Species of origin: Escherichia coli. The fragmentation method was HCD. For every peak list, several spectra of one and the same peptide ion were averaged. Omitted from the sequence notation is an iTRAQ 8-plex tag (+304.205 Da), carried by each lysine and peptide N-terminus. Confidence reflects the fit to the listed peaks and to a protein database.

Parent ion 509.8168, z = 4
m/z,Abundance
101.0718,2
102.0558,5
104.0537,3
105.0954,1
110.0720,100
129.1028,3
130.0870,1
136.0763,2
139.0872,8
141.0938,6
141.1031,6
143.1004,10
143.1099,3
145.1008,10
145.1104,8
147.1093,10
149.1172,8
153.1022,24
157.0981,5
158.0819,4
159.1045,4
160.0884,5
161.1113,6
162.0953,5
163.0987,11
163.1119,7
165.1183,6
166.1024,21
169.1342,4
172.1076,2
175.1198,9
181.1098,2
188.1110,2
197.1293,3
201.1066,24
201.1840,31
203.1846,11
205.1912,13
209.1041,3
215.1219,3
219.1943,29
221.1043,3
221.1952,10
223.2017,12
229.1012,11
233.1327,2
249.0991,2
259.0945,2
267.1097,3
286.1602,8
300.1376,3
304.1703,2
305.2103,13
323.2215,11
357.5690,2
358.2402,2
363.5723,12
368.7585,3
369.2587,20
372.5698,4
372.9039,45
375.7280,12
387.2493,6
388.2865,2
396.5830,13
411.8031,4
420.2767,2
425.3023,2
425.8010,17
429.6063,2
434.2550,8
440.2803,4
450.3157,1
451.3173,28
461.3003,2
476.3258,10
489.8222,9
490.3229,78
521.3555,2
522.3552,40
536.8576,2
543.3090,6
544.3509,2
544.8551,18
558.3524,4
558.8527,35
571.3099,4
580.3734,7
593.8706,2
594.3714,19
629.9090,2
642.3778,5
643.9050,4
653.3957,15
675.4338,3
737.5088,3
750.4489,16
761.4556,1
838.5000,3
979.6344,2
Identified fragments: 110.0720 is immonium H; 490.3229 is b3(2+); 372.9039 is b4(3+); 522.3552 is y2; 558.8527 is b4(2+); 451.3173 is y1; 201.1066 is PM-CO internal; 369.2587 is b1(2+); 594.3714 is b5(2+); 425.8010 is b2(2+); 750.4489 is y4; 653.3957 is y3; 305.2103 is intact tag; 396.5830 is b5(3+); 375.7280 is y4(2+); 229.1012 is PM internal; 102.0558 is immonium E; 643.9050 is b6(2+); 169.1342 is VP-CO internal; 209.1041 is HA internal; 267.1097 is EH internal; 104.0537 is immonium M; 300.1376 is PMA internal; 737.5088 is b1; 197.1293 is VP internal; 979.6344 is b3; 181.1098 is HA-CO internal; 249.0991 is EH-H2O internal; 429.6063 is b6(3+)
Plausible peptides: {"KLEHAVPMAK": 0.99}
Mods: only the fixed ones; Molecular formula: C71[13C]21H158N23[15N]3O22S; Explained intensity: 53%; Stretches of unproven order: none